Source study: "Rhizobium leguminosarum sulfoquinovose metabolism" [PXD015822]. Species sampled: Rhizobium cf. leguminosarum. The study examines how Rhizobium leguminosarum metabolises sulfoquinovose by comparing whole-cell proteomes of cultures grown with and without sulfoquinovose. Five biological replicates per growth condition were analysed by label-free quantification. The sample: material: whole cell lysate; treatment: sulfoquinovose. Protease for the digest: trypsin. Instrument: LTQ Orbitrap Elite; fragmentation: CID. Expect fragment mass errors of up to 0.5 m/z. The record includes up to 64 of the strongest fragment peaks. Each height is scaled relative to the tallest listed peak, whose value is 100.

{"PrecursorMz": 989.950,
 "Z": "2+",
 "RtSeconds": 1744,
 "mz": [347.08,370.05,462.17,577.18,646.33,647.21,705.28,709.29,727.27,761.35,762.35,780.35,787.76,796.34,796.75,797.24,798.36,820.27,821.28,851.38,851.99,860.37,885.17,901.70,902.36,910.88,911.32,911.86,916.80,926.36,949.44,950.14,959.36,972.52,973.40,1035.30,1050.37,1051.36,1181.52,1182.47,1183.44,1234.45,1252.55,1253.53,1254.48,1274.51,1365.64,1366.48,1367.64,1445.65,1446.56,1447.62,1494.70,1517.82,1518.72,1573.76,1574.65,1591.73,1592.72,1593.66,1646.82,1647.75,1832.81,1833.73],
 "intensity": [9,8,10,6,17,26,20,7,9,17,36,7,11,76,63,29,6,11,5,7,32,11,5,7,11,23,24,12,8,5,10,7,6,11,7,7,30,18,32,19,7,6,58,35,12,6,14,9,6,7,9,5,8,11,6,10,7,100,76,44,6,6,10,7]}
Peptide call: SATQPEIAMTEDKDEADK
Probability correct: 0.99
Modifications: none | Formula: C80H131N21O35S | Monoisotopic mass: 1977.8837 Da | Intensity explained: 60% | Cleavages seen: 15 of 17 | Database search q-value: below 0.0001 | Residues the ladder does not order: S1-A2, A16-D17
Peak identities: b4-H2O = 370.05; y4 = 462.17; y5 = 577.18; y6 = 705.28; b7-H2O = 709.29; b7 = 727.27; b8-H2O = 780.35; y14++ = 796.34; y7 = 820.27; y7 isotope = 821.28; y15-H2O++ = 851.38; y15++ = 860.37; y16++ = 910.88; y8 = 949.44; y9 = 1050.37; y9 isotope = 1051.36; y10 = 1181.52; y10 isotope = 1182.47; y11-H2O = 1234.45; y11 = 1252.55; y11 isotope = 1253.53; b12 = 1274.51; y12 = 1365.64; y12 isotope = 1366.48; y13 = 1494.70; b14 = 1517.82; b14 isotope = 1518.72; y14-H2O = 1573.76; y14 = 1591.73; y14 isotope = 1592.72; b15 = 1646.82; b15 isotope = 1647.75; b17 = 1832.81; b17 isotope = 1833.73